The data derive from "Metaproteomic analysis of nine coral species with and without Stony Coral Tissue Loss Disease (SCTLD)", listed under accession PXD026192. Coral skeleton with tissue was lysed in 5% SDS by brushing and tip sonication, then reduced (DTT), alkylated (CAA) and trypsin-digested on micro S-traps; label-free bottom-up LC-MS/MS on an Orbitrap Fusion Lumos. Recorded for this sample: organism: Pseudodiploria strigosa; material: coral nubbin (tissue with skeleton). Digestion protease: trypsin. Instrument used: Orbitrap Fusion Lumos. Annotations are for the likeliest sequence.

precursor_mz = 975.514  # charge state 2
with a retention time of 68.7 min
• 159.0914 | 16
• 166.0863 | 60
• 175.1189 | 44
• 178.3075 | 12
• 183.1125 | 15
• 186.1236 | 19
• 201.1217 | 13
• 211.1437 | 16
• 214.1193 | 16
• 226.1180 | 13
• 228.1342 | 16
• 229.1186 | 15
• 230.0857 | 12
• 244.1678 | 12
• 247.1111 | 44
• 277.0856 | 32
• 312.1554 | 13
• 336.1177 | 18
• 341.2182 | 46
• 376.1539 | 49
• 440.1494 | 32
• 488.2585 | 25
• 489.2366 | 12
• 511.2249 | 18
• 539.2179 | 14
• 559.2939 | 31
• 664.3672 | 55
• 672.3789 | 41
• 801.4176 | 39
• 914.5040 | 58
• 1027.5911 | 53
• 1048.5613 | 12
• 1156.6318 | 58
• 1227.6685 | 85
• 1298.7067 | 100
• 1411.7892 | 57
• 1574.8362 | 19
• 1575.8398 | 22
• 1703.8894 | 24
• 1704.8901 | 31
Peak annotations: {"y1": 175.12, "b2-CH4SO": 183.11, "b2": 247.11, "int M(ox)E": 277.09, "b3-CH4SO": 312.16, "b3": 376.15, "int M(ox)EY": 440.15, "y5": 488.26, "a4": 511.22, "b4": 539.22, "y6": 559.29, "y7": 672.38, "y8": 801.42, "y9": 914.50, "y10": 1027.59, "y11": 1156.63, "y12": 1227.67, "y13": 1298.71, "y14": 1411.79, "y16": 1703.89, "y16 isotope": 1704.89}
Peptide call: VM(ox)EYLAAEILELAGNAAR
Confidence in the match: 90%
Also possible: none
Calculated monoisotopic mass: 1948.9928 Da; Share of listed intensity explained: 68%; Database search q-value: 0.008; Peptide ends: one end was not made by the enzyme; Order not fixed by the main ion series: V1-M2, G14-A17